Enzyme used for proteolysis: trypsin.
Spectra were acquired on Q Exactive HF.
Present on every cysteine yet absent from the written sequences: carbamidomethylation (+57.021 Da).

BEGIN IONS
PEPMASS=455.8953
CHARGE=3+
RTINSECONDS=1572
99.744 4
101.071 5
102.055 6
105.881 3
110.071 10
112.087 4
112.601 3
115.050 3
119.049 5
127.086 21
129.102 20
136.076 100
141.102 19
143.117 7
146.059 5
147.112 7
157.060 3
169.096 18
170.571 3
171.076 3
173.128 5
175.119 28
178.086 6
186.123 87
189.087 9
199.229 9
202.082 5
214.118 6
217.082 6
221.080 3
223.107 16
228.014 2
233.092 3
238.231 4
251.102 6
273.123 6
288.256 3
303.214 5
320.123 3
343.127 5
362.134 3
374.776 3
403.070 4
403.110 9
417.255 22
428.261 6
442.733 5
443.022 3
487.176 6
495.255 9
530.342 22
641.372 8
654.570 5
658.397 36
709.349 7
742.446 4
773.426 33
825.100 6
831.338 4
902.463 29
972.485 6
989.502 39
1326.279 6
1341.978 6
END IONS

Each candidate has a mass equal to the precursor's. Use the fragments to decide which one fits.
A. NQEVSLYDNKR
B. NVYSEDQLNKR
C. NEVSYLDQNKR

Choose B, NVYSEDQLNKR. The counts of b and y ions that match are 3 for A, 10 for B and 4 for C.

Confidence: 99%
Annotated peaks:
mz,ion
101.07,imm Q
102.06,imm E
112.09,imm R-NH3
136.08,imm Y
175.12,y1+
186.12,a2+
189.09,internal SE-CO
214.12,b2+
217.08,internal SE
223.11,internal YS-CO
233.09,internal YS-H2O
251.10,internal YS
303.21,y2+
417.26,y3+
442.73,y7-H2O++
495.26,y8++
530.34,y4+
641.37,y5-NH3+
658.40,y5+
773.43,y6+
902.46,y7+
972.49,y8-NH3+
989.50,y8+